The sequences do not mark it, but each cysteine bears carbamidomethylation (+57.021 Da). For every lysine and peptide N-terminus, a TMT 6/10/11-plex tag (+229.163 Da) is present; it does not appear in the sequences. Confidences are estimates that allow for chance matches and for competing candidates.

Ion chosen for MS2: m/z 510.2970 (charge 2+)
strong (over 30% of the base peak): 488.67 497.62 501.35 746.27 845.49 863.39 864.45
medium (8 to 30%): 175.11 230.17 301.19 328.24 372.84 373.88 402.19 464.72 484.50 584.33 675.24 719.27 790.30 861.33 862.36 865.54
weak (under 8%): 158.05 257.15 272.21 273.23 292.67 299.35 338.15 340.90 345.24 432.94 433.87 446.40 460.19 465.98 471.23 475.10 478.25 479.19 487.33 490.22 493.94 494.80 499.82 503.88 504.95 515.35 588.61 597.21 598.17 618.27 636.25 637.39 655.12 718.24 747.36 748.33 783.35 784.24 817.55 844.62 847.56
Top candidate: ATLCAVR (very strong, 99%)
Modified residues: only the fixed ones
Precursor error: -0.2 ppm
Share of listed intensity explained: 36%
Backbone bonds with an ion: 6 of 6
Order taken from the database: none
Fragment ions:
746.27	b5
845.49	b6
501.35	precursor-H2O++
175.11	y1
719.27	y6
675.24	b4
328.24	y3-NH3
301.19	b1
402.19	b2
257.15	y2-NH3
618.27	y5
273.23	a1
515.35	b3
487.33	a3
747.36	b5 isotope
158.05	y1-NH3
345.24	y3

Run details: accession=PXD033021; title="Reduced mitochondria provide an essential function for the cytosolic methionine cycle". In terms of species, the sample is from Paratrimastix pyriformis. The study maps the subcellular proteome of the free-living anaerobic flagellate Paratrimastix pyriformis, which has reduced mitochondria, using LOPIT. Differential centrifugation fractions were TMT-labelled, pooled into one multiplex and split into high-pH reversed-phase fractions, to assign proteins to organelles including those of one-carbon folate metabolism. Recorded for this sample: material: cells; tmt channels: differential centrifugation subcellular fractions (LOPIT). The digestion used trypsin. Acquisition: CID on Orbitrap Fusion. Expect fragment mass errors of up to 0.5 m/z.